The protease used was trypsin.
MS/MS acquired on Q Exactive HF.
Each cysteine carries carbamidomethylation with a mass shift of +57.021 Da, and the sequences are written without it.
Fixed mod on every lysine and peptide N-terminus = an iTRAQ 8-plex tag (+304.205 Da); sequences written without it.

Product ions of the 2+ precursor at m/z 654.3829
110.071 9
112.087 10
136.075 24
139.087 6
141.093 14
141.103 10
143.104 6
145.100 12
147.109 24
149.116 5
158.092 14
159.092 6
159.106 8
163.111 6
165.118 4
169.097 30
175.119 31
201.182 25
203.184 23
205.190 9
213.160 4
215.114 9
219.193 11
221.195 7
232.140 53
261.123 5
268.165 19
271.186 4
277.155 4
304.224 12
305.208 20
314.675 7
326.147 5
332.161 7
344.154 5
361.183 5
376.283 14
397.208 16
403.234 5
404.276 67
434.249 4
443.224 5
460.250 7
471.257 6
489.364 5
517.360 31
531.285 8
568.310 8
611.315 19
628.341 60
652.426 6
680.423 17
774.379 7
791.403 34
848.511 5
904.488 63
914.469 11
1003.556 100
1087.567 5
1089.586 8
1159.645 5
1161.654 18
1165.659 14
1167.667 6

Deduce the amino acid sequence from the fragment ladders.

From precursor m/z 654.3829 and charge 2+, the neutral mass comes to 1306.751 Da.

Series: y; read from: C-terminus; start: water plus a proton (19.018):
y1 175.119: +156.101 = R
y2 232.140: +57.021 = G
y3 361.183: +129.043 = E
y4 460.250: +99.067 = V
y5 531.285: +71.035 = A
y6 628.341: +97.056 = P
y7 791.403: +163.062 = Y
y8 904.488: +113.085 = L/I
The gap from the last y ion to the whole peptide (MH+) is 403.27, which corresponds to V with the terminal +304.21

b ladder, starting at 1.007 for a proton, read from the N-terminus:
b1 404.276: +403.269 = V with the terminal +304.21
b2 517.360: +113.084 = L/I
b3 680.423: +163.063 = Y
b5 848.511: +168.088 = a gap (could be A + P, in either order)

The spectrum matches VLYPAVEGR, whose calculated mass is 1306.755 Da. The masses do not tell L from I, so that choice is not read from the ladders.

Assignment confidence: near certain
Assigned peaks: 175.119 (y1); 232.140 (y2); 361.183 (y3); 460.250 (y4); 531.285 (y5); 628.341 (y6); 314.675 (y6 2+); 791.403 (y7); 904.488 (y8); 404.276 (b1); 517.360 (b2); 680.423 (b3); 848.511 (b5); 158.092 (y1-NH3); 215.114 (y2-NH3); 344.154 (y3-NH3); 443.224 (y4-NH3); 611.315 (y6-NH3); 774.379 (y7-NH3); 376.283 (a1); 489.364 (a2); 652.426 (a3); 141.103 (internal-PA-CO); 169.097 (internal-PA); 261.123 (internal-YP); 268.165 (internal-PAV); 277.155 (internal-LY); 332.161 (internal-YPA); 397.208 (internal-PAVE); 112.087 (imm(R-NH3)); 136.075 (imm(Y))